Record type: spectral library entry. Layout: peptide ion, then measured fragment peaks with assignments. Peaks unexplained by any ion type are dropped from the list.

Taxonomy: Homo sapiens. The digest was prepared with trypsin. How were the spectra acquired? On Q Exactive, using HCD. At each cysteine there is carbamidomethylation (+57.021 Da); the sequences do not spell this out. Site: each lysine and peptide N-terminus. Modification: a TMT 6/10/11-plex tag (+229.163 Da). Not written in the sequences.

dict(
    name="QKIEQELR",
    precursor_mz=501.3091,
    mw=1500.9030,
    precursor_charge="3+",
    mass_to_charge=[158.093,175.119,230.170,271.176,288.203,358.247,414.789,479.310,543.340,545.302,572.847,607.860,674.349],
    RelativeIntensity=[13,53,100,6,53,11,7,29,24,12,16,38,6],
    annotation=["y1-NH3","y1","cleaved tag","y2-NH3","y2","b2++","b3++","b4++","b5++","y4","y7++","b6++","y5"]
)
Estimated probability: 99%

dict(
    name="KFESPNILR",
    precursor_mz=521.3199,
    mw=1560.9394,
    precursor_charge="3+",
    mass_to_charge=[120.081,158.092,175.119,230.170,325.187,432.272,466.784,475.789,581.337,612.381,699.417,975.526],
    RelativeIntensity=[19,11,65,100,9,29,9,33,81,19,21,15],
    annotation=["F immonium","y1-NH3","y1","cleaved tag","internal-PNI","b3++","b4-H2O++","b4++","b6++","y5","y6","y8"]
)
Estimated probability: 99%

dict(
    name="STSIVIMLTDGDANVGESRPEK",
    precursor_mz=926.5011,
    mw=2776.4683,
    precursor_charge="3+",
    mass_to_charge=[213.159,230.170,317.202,376.275,418.250,423.255,477.287,487.272,505.282,590.371,600.354,602.371,618.366,658.361,717.434,744.386,830.518,845.504,852.423,908.966,920.821,961.560,974.478,1014.541,1031.563,1074.641,1080.560,1244.672,1290.713,1315.713,1462.753,1487.761,1703.835,1816.917,1947.963],
    RelativeIntensity=[9,61,18,25,13,22,11,14,49,21,15,34,52,66,100,46,70,12,8,9,13,20,14,8,17,10,7,8,14,16,10,17,20,9,10],
    annotation=["internal-IV","cleaved tag","b1","y1","b2","y5++","a3","b3-H2O","b3","a4","b4-H2O","y3","b4","y10++","b5","y12++","b6","y5","y14++","y15++","prec-NH3+++","b7","y16++","y7-NH3","y7","b8","y18++","y9","b10","y10","b12","y12","y14","y15","y16"]
)
Estimated probability: 99%

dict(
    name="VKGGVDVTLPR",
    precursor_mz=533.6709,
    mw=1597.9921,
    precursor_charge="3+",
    mass_to_charge=[158.092,175.119,230.170,255.145,272.171,301.243,329.239,400.774,450.308,507.820,557.354,585.371,598.874,607.878,635.885,913.506],
    RelativeIntensity=[8,26,75,38,20,12,7,11,9,100,22,49,23,25,14,8],
    annotation=["y1-NH3","y1","cleaved tag","y2-NH3","y2","a1","b1","b4++","b5++","b6++","b7++","y5","b8-H2O++","b8++","y10++","y9"]
)
Estimated probability: 99%

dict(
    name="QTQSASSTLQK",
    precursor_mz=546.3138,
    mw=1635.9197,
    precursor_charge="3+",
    mass_to_charge=[230.171,244.158,330.235,358.230,376.277,459.278,486.326,487.308,504.336,559.343,587.337,617.420,646.375,656.358,674.369,717.412,718.469,745.407,814.425,832.439,901.460,1002.507],
    RelativeIntensity=[56,7,7,24,88,23,8,37,100,8,37,30,7,34,44,8,9,31,12,20,12,16],
    annotation=["cleaved tag","y2-NH3++","a1","b1","y1","b2","y2-H2O","y2-NH3","y2","a3","b3","y3","a4","b4-H2O","b4","a5","y4","b5","b6-H2O","b6","b7-H2O","b8-H2O"]
)
Estimated probability: 99%

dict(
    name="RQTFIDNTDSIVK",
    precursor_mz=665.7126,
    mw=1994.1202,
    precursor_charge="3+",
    mass_to_charge=[120.081,230.170,376.275,381.726,386.270,438.270,475.344,495.782,552.802,588.428,598.351,603.327,652.330,660.840,675.460,695.351,704.355,745.417,762.446,790.481,858.503,990.556,1005.578,1320.676],
    RelativeIntensity=[14,58,100,15,7,14,87,85,21,17,18,10,8,45,42,15,13,14,11,18,7,18,8,9],
    annotation=["F immonium","cleaved tag","y1","b4++","b1","b5++","y2","b6++","b7++","y3","b3-NH3","b8++","b9-NH3++","b9++","y4","b10-H2O++","b10++","b4-NH3","b4","y5","b5-NH3","b6","y7","b9"]
)
Estimated probability: 99%